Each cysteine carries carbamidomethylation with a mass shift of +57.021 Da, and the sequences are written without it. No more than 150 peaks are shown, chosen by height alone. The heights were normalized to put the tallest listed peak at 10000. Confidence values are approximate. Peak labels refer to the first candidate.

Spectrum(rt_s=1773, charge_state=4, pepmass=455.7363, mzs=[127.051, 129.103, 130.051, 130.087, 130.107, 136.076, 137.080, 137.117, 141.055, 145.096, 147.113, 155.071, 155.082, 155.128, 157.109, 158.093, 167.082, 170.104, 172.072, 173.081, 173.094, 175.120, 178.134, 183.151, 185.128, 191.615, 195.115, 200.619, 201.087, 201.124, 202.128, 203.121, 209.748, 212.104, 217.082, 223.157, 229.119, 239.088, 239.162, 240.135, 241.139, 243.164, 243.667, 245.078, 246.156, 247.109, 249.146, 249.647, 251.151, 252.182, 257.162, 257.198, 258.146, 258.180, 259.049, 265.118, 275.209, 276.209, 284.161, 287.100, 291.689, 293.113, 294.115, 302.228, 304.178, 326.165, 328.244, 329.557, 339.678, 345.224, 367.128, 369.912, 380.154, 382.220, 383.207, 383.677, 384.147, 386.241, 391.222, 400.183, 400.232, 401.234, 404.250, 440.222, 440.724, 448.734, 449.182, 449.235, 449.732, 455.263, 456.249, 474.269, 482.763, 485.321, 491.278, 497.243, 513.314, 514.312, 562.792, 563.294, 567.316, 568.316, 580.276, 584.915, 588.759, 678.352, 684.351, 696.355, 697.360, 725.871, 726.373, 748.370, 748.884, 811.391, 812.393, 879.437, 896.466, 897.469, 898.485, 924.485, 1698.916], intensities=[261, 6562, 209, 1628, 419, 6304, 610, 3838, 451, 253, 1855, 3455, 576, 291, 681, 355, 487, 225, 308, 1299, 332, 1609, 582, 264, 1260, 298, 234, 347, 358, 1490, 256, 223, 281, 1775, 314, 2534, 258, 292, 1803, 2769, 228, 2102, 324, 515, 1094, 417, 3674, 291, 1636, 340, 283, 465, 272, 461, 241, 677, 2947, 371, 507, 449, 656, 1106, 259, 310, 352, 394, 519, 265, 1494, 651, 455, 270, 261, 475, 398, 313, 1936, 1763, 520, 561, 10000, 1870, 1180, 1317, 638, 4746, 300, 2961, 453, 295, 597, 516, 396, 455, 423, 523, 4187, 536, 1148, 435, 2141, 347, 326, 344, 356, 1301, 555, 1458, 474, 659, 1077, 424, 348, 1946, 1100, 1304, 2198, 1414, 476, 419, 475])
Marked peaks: 147.113 [y1+ +K] | 275.209 [y2+ +K] | 404.250 [y3+ +E] | 567.316 [y4+ +Y] | 284.161 [y4++] | 696.355 [y5+ +E] | 811.391 [y6+ +D] | 924.485 [y7+ +I] | 400.232 [b3+ +RKD] | 200.619 [b3++] | 513.314 [b4+ +L] | 257.162 [b4++] | 391.222 [b7++ +PNG] | 896.466 [b8+ +D] | 448.734 [b8++] | 562.792 [b10++ +ID] | 129.103 [y1-H2O+] | 130.087 [y1-NH3+] | 257.198 [y2-H2O+] | 258.180 [y2-NH3+] | 386.241 [y3-H2O+] | 678.352 [y5-H2O+] | 339.678 [y5-H2O++] | 382.220 [b3-H2O+] | 383.207 [b3-NH3+] | 191.615 [b3-H2O++] | 879.437 [b8-NH3+] | 440.222 [b8-NH3++] | 485.321 [a4+] | 172.072 [int(NG)] | 201.124 [int(DL-CO)] | 212.104 [int(PN)] | 217.082 [int(DE-CO)] | 229.119 [int(DL)] | 240.135 [int(EK-H2O)] | 245.078 [int(DE)] | 258.146 [int(EK)] | 265.118 [int(EY-CO)] | 287.100 [int(NGD)] | 293.113 [int(EY)] | 400.183 [int(NGDI)] | 136.076 [imm(Y)] | 130.107 [y1-H2O+ isotope] | 137.080 [imm(Y) isotope] | 202.128 [int(DL-CO) isotope] | 241.139 [int(EK-H2O) isotope] | 276.209 [y2+ isotope] | 294.115 [int(EY) isotope] | 401.234 [b3+ isotope] | 440.724 [b8-NH3++ isotope] | 449.235 [b8++ isotope] | 563.294 [b10++ isotope] | 568.316 [y4+ isotope] | 697.360 [y5+ isotope] | 812.393 [y6+ isotope] | 897.469 [b8+ isotope]
Peptide: RKDLPNGDIDEYEKK (firm)
Theoretical neutral mass: 1818.9112 Da; Mass error: +2.7 ppm; Backbone bonds with an ion: 10 of 14; Taxon: Homo sapiens

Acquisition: Derived from Homo sapiens. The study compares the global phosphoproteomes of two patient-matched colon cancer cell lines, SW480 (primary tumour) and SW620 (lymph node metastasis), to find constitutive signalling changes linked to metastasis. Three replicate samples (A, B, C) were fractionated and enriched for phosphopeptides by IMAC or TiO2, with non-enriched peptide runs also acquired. Conditions of this sample: material: cultured colon cancer cells; method: Q Exactive LC-MS/MS. Proteolytic enzyme: trypsin. Fragmented using HCD.